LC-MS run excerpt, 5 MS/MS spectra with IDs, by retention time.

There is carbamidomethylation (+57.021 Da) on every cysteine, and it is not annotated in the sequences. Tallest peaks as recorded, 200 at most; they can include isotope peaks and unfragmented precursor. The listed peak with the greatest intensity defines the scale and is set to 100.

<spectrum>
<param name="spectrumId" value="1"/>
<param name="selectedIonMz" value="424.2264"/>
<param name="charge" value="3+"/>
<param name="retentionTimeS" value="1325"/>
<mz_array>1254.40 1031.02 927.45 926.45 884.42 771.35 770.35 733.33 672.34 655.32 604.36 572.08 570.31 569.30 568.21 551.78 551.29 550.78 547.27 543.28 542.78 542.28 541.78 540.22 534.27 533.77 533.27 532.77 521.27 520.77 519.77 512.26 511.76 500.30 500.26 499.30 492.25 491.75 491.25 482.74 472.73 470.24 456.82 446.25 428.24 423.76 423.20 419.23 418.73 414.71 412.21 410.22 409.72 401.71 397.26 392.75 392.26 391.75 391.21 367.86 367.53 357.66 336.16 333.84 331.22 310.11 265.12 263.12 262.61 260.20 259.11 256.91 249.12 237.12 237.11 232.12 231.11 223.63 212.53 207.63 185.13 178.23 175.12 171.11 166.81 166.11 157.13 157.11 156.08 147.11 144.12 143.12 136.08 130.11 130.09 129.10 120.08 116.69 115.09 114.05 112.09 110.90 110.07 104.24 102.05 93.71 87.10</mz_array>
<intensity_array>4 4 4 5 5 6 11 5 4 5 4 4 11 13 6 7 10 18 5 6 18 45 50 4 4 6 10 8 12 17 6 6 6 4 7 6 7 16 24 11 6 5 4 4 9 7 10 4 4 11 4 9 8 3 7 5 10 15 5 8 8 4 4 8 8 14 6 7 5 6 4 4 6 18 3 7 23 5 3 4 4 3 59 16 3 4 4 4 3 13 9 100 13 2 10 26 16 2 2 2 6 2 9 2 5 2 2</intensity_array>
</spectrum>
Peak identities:
y1	175.12
y2	331.22
y2(2+)	166.11
y3	446.25
y3(2+)	223.63
y6(2+)	418.73
y7(2+)	500.26
y7(3+)	333.84
y8(2+)	550.78
y8(3+)	367.53
b2	171.11
y1-H2O	157.11
y3-H2O	428.24
y6-H2O(2+)	409.72
y7-H2O(2+)	491.25
y8-H2O(2+)	541.78
a2	143.12
internal-TY-CO	237.12
internal-TY	265.12
internal-TYA	336.16
internal-AYR	391.21
imm R-NH3	112.09
imm Y	136.08
a2 13C	144.12
y8(3+) 13C	367.86
y6(2+) 13C	419.23
y8-H2O(2+) 13C	542.28
y8-H2O(2+) 13C2	542.78
y8-H2O(2+) 13C3	543.28
y8(2+) 13C	551.29
y8(2+) 13C2	551.78
Interpretation: GLTYAYRDRR, probability 98%
Monoisotopic mass: 1269.6578 Da
Matched intensity: 49%

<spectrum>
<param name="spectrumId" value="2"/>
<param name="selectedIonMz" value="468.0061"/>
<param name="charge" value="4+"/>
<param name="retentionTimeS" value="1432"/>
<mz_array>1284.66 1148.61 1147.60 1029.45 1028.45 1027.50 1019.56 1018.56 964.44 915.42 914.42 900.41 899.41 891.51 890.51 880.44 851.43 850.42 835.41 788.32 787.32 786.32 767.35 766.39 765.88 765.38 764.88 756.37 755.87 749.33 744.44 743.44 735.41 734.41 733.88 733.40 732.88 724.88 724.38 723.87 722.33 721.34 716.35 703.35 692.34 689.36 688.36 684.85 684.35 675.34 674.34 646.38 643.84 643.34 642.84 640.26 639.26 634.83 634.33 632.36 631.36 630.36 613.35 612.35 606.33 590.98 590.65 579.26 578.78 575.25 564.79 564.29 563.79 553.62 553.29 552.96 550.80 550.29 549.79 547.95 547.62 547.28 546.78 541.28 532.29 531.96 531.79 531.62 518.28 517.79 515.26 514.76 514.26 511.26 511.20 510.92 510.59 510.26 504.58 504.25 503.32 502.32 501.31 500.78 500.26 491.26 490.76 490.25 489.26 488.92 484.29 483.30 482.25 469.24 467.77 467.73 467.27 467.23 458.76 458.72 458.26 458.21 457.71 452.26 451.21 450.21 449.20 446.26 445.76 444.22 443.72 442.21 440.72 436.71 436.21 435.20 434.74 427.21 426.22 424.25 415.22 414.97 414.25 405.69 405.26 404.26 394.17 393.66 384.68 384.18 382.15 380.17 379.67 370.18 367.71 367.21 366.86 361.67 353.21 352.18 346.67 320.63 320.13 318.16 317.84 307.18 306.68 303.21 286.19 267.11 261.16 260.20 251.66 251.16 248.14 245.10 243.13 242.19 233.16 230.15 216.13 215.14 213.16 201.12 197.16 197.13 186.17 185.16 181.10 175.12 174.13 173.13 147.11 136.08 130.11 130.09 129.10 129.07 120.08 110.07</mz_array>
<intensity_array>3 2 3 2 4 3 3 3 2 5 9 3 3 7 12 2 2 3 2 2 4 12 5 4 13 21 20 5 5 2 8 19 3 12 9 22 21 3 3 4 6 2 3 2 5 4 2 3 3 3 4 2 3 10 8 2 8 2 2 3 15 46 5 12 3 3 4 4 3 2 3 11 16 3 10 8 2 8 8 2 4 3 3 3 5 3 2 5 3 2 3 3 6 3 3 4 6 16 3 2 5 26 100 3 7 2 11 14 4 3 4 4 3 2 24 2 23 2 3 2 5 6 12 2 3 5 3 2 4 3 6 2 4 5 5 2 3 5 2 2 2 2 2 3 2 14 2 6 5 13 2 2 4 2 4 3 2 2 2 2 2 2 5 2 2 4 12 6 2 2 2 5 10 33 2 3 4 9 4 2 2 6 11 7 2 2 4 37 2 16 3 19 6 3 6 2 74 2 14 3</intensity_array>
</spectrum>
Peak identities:
y1	175.12
y2	303.21
y3	404.26
y4	501.31
y4(2+)	251.16
y5	630.36
y6	743.44
y7	890.51
y7(2+)	445.76
y8	1018.56
y9	1147.60
y10	1284.66
y10(2+)	642.84
y11(2+)	716.35
y12(2+)	764.88
y12(3+)	510.26
y13(3+)	552.96
y13(4+)	414.97
y14(3+)	590.65
b2	213.16
b8(2+)	490.25
b9(2+)	563.79
b11(2+)	684.85
b12(3+)	489.26
y2-NH3	286.19
y4-H2O	483.30
y4-NH3	484.29
y5-H2O	612.35
y5-H2O(2+)	306.68
y8-H2O(2+)	500.78
y11-CH4SO(2+)	684.35
y12-CH4SO(2+)	732.88
y12-H2O(2+)	755.87
y12-NH3(2+)	756.37
a2	185.16
internal-IE-CO	215.14
internal-TK	230.15
internal-FI-CO	233.16
internal-LK	242.19
internal-IE	243.13
internal-PM[Oxidation]	245.10
internal-FI	261.16
internal-HE	267.11
internal-PM[Oxidation]H	382.15
internal-PM[Oxidation]HE	511.20
internal-PM[Oxidation]HEQ	639.26
internal-PM[Oxidation]HEQF	786.32
imm H	110.07
imm F	120.08
a2 13C	186.17
y4(2+) 13C	251.66
y5-H2O(2+) 13C	307.18
y3 13C	405.26
y13(4+) 13C	415.22
y7(2+) 13C	446.26
b8(2+) 13C	490.76
b8(2+) 13C2	491.26
y4 13C	502.32
y4 13C2	503.32
y12(3+) 13C	510.59
y12(3+) 13C2	510.92
y12(3+) 13C3	511.26
y13(3+) 13C	553.29
y13(3+) 13C2	553.62
b9(2+) 13C	564.29
b9(2+) 13C2	564.79
y14(3+) 13C	590.98
y5-H2O 13C	613.35
y5 13C	631.36
y5 13C2	632.36
internal-PM[Oxidation]HEQ 13C	640.26
y10(2+) 13C	643.34
y10(2+) 13C2	643.84
y6 13C	744.44
y12(2+) 13C	765.38
y12(2+) 13C2	765.88
y12(2+) 13C3	766.39
internal-PM[Oxidation]HEQF 13C	787.32
internal-PM[Oxidation]HEQF 13C2	788.32
y7 13C	891.51
y8 13C	1019.56
y9 13C	1148.61
Interpretation: VLKPM[Oxidation]HEQFIEPTKR, probability 99%
Monoisotopic mass: 1867.9978 Da
Matched intensity: 57%

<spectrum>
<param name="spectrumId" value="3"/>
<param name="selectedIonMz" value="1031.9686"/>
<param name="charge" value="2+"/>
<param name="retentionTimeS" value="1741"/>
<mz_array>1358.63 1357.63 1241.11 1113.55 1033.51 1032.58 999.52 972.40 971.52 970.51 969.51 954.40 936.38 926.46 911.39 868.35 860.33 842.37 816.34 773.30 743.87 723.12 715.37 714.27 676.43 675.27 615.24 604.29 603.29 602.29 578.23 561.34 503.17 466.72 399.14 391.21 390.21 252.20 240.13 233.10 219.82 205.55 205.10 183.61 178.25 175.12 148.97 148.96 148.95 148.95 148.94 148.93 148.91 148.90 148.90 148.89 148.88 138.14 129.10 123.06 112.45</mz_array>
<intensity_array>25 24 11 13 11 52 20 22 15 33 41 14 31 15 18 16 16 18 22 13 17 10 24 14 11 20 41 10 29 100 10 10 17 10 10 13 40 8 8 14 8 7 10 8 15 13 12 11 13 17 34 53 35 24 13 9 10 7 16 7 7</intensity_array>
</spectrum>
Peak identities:
y1	175.12
y3	390.21
y5	602.29
y6	715.37
y9	999.52
y10	1113.55
y12	1357.63
b2	233.10
a2	205.10
y3 13C	391.21
y5 13C	603.29
y5 13C2	604.29
y12 13C	1358.63
Interpretation: TMTDEKDENGNLLPDSQR, probability 90%
Monoisotopic mass: 2061.9273 Da
Matched intensity: 29%

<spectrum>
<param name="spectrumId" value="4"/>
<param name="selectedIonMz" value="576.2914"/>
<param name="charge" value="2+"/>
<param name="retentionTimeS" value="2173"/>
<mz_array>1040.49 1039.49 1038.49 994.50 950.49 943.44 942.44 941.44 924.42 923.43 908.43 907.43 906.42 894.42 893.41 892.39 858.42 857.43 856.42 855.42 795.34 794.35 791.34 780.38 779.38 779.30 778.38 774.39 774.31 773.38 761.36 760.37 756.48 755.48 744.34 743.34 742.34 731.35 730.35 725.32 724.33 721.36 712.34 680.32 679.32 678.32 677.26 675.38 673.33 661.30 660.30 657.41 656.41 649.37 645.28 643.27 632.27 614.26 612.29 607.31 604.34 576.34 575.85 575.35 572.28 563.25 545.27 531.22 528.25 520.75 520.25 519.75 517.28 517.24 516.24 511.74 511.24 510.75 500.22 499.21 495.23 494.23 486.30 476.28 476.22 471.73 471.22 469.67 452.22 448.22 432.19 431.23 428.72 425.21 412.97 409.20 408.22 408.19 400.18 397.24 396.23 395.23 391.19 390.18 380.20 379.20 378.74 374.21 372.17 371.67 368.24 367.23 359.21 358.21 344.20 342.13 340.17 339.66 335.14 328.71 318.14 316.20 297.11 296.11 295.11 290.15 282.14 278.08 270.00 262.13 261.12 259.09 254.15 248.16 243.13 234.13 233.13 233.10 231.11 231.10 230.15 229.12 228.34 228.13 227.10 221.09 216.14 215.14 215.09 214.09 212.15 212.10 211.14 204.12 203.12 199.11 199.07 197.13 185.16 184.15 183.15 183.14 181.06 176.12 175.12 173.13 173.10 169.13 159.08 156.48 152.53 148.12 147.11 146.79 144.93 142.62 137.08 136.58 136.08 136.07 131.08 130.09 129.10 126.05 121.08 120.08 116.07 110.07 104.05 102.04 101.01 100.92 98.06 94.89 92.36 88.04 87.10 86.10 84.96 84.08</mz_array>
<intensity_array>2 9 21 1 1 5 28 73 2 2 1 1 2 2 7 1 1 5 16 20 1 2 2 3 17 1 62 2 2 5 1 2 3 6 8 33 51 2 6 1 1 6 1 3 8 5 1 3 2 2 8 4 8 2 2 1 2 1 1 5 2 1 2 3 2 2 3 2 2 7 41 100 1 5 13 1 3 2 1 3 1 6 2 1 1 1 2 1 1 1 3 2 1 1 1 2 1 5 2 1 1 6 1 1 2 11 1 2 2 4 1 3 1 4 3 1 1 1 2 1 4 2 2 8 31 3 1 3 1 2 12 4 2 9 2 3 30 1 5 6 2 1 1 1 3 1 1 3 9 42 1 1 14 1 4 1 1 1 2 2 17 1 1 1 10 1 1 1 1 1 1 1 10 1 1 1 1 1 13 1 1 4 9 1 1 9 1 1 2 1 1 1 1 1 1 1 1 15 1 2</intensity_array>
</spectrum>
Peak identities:
y1	147.11
y2	248.16
y3	379.20
y4	494.23
y5	607.31
y6	721.36
y7	778.38
y8	941.44
y8(2+)	471.22
y9	1038.49
y9(2+)	519.75
b2	211.14
b3	374.21
b4	431.23
b5	545.27
b7	773.38
y1-H2O	129.10
y1-NH3	130.09
y2-H2O	230.15
y4-H2O	476.22
y7-H2O	760.37
y7-NH3	761.36
y8-H2O	923.43
y9-H2O(2+)	510.75
y9-NH3(2+)	511.24
b5-NH3	528.25
a2	183.15
a5	517.28
internal-YG	221.09
internal-NL	228.13
internal-LD	229.12
internal-MT	233.10
internal-PY-CO	233.13
internal-PY	261.12
internal-PYG	318.14
internal-YGN	335.14
internal-GNLD	400.18
internal-PYGN	432.19
internal-YGNL	448.22
internal-PYGNLD	660.30
imm K-NH3	84.08
imm L/I	86.10
imm D	88.04
imm M	104.05
imm Y	136.08
imm L/I 13C	87.10
imm Y 13C	137.08
y1 13C	148.12
a2 13C	184.15
b2 13C	212.15
internal-PY-CO 13C	234.13
internal-PY 13C	262.13
y3 13C	380.20
y8(2+) 13C	471.73
y4 13C	495.23
y9-NH3(2+) 13C	511.74
y9(2+) 13C	520.25
y9(2+) 13C2	520.75
internal-PYGNLD 13C	661.30
b7 13C	774.39
y7 13C	779.38
y7 13C2	780.38
y8 13C	942.44
y8 13C2	943.44
y9 13C	1039.49
y9 13C2	1040.49
Interpretation: LPYGNLDMTK, probability 99%
Monoisotopic mass: 1150.5692 Da
Matched intensity: 55%

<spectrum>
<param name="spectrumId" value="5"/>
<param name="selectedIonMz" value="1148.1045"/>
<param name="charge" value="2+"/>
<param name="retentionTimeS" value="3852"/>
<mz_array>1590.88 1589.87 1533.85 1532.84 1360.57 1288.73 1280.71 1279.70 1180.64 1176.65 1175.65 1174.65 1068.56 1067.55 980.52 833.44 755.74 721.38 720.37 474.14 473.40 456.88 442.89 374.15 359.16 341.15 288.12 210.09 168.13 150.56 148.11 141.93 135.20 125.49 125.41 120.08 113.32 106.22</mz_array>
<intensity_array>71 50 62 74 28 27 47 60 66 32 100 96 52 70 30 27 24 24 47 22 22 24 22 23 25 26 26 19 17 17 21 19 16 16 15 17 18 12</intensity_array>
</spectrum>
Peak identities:
y7	720.37
y9	980.52
y10	1067.55
y11	1180.64
y12	1279.70
y15	1532.84
y16	1589.87
internal-SEA	288.12
internal-SEAA	359.16
imm F	120.08
y7 13C	721.38
y10 13C	1068.56
y12 13C	1280.71
y15 13C	1533.85
y16 13C	1590.88
Interpretation: ISEAASFGPGVVISFLNMGGLTK, probability 90%
Monoisotopic mass: 2294.1981 Da
Matched intensity: 53%

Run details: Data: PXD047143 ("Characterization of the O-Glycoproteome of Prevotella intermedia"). The sample originates from Prevotella intermedia ATCC 25611 = DSM 20706. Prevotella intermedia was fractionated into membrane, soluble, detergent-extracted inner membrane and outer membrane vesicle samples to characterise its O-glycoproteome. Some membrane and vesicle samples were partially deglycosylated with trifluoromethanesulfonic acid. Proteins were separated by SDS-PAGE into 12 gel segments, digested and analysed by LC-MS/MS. Recorded for this sample: strain: ATCC 25611. Enzyme used for proteolysis: trypsin. Mass spectrometer used: Orbitrap Fusion Lumos.